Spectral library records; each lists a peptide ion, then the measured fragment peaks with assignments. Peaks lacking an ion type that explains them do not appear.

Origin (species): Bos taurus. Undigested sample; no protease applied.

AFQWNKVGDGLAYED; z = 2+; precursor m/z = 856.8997
pic 101.0706 intensité 25.24 "imm Q"
pic 120.0803 intensité 26.49 "imm F"
pic 136.0752 intensité 83.11 "imm Y"
pic 191.1171 intensité 25.68 "a2"
pic 207.1121 intensité 16.41 "internal-AY-CO"
pic 219.1118 intensité 21.57 "b2"
pic 235.1064 intensité 15.77 "internal-AY"
pic 242.1482 intensité 8.04 "internal-GLA"
pic 245.0757 intensité 83.69 "y2-H2O"
pic 263.0859 intensité 29.17 "y2"
pic 265.1172 intensité 38.35 "internal-YE-CO"
pic 276.1326 intensité 6.69 "internal-FQ"
pic 293.1119 intensité 64.31 "internal-YE"
pic 347.1697 intensité 44.36 "b3"
pic 364.1483 intensité 10.05 "internal-AYE"
pic 426.1477 intensité 27.17 "y3"
pic 533.2480 intensité 13.82 "b4"
pic 775.3856 intensité 8.57 "b6"
pic 874.4561 intensité 40.80 "b7"
pic 931.4747 intensité 9.26 "b8"
pic 1046.4987 intensité 20.81 "b9"
pic 1066.5042 intensité 7.19 "y10"
pic 1103.5206 intensité 66.99 "b10"
pic 1180.5458 intensité 40.06 "y11"
pic 1188.6057 intensité 44.41 "a11"
pic 1199.5875 intensité 22.39 "b11-NH3"
pic 1216.5996 intensité 36.28 "b11"
pic 1287.6416 intensité 100.00 "b12"
pic 1366.6185 intensité 47.53 "y12"
pic 1477.6554 intensité 8.15 "y13-NH3"
Match probability: 99%

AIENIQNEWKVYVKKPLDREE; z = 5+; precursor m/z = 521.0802
pic 101.0708 intensité 1.97 "imm Q"
pic 102.0548 intensité 3.41 "imm E"
pic 136.0756 intensité 4.87 "imm Y"
pic 157.1332 intensité 34.47 "a2"
pic 185.1281 intensité 9.34 "b2"
pic 226.0818 intensité 5.48 "internal-EN-H2O"
pic 244.0924 intensité 6.02 "internal-EN"
pic 339.1651 intensité 4.21 "internal-IEN-H2O"
pic 357.1746 intensité 1.95 "internal-IEN"
pic 428.2125 intensité 4.56 "b4"
pic 541.2932 intensité 3.21 "b5"
pic 752.4338 intensité 5.08 "y12²⁺"
pic 758.3655 intensité 46.19 "y6"
pic 886.4590 intensité 10.44 "y7"
pic 1014.5497 intensité 5.02 "y8"
pic 1087.5823 intensité 4.32 "y17²⁺"
pic 1113.6215 intensité 5.58 "y9"
pic 1276.6740 intensité 18.36 "y10"
pic 1503.8547 intensité 5.23 "y12"
pic 1689.9269 intensité 20.47 "y13"
pic 1800.9495 intensité 10.03 "y14-H2O"
pic 1818.9709 intensité 4.74 "y14"
pic 1915.9805 intensité 10.49 "y15-NH3"
pic 1933.0088 intensité 96.58 "y15"
pic 2044.0391 intensité 100.00 "y16-NH3"
pic 2061.0720 intensité 63.87 "y16"
pic 2174.1538 intensité 32.86 "y17"
pic 2288.1951 intensité 21.28 "y18"
pic 2399.2156 intensité 26.37 "y19-H2O"
pic 2417.2375 intensité 6.20 "y19"
Match probability: 99%

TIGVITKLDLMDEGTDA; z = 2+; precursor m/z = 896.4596
pic 187.1436 intensité 100.00 "a2"
pic 205.0814 intensité 20.20 "y2"
pic 215.1384 intensité 35.18 "b2"
pic 272.1598 intensité 51.56 "b3"
pic 306.1287 intensité 17.11 "y3"
pic 343.2332 intensité 24.84 "a4"
pic 345.1388 intensité 19.15 "y4-H2O"
pic 371.2274 intensité 44.09 "b4"
pic 403.1460 intensité 18.21 "internal-DEGT"
pic 738.2596 intensité 18.02 "y7"
pic 826.5420 intensité 28.10 "b8"
pic 1185.6919 intensité 32.06 "b11"
pic 1300.7120 intensité 29.25 "b12"
pic 1421.6862 intensité 63.67 "y13"
Match probability: 99%

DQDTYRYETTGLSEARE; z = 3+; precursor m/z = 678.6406
pic 136.0755 intensité 5.82 "imm Y"
pic 159.0758 intensité 1.13 "internal-TG"
pic 216.0972 intensité 1.37 "a2"
pic 226.0816 intensité 1.68 "b2-H2O"
pic 227.0657 intensité 4.47 "b2-NH3"
pic 244.0920 intensité 9.42 "b2"
pic 342.0922 intensité 1.68 "b3-NH3"
pic 359.1187 intensité 2.94 "b3"
pic 375.1975 intensité 6.88 "y3"
pic 460.1644 intensité 1.31 "b4"
pic 504.2400 intensité 5.95 "y4"
pic 591.2720 intensité 29.05 "y5"
pic 704.3561 intensité 9.51 "y6"
pic 713.3222 intensité 1.79 "b12-H2O²⁺"
pic 761.3772 intensité 26.90 "y7"
pic 779.3258 intensité 2.57 "b6"
pic 862.4245 intensité 12.33 "y8"
pic 942.3966 intensité 1.95 "b7"
pic 963.4724 intensité 8.54 "y9"
pic 1043.4363 intensité 2.23 "a8"
pic 1071.4346 intensité 9.59 "b8"
pic 1154.4711 intensité 5.31 "b9-H2O"
pic 1172.4772 intensité 7.14 "b9"
pic 1255.5134 intensité 3.41 "b10-H2O"
pic 1255.5759 intensité 1.18 "y11"
pic 1330.5502 intensité 10.79 "b11"
pic 1411.6770 intensité 4.90 "y12"
pic 1574.7421 intensité 15.86 "y13"
pic 1657.7836 intensité 2.64 "y14-H2O"
pic 1675.7865 intensité 29.10 "y14"
pic 1772.8043 intensité 13.71 "y15-H2O"
pic 1790.8143 intensité 100.00 "y15"
pic 1886.8488 intensité 1.31 "b16"
pic 1900.8704 intensité 2.66 "y16-H2O"
pic 1901.8413 intensité 4.97 "y16-NH3"
Match probability: 99%

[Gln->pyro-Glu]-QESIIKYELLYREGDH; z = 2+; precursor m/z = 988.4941
pic 156.0762 intensité 1.12 "y1"
pic 413.2007 intensité 1.60 "a4"
pic 441.1955 intensité 2.53 "b4"
pic 554.2795 intensité 1.03 "b5"
pic 776.3239 intensité 1.17 "y6"
pic 845.4335 intensité 1.16 "b7"
pic 1002.4942 intensité 1.23 "y8"
pic 1131.5392 intensité 2.81 "y9"
pic 1294.6002 intensité 5.65 "y10"
pic 1422.6951 intensité 5.28 "y11"
pic 1535.7675 intensité 1.64 "y12"
pic 1735.9023 intensité 1.06 "y14"
pic 1820.8979 intensité 8.77 "b15"
pic 1975.9663 intensité 100.00 "prec"
Match probability: 99%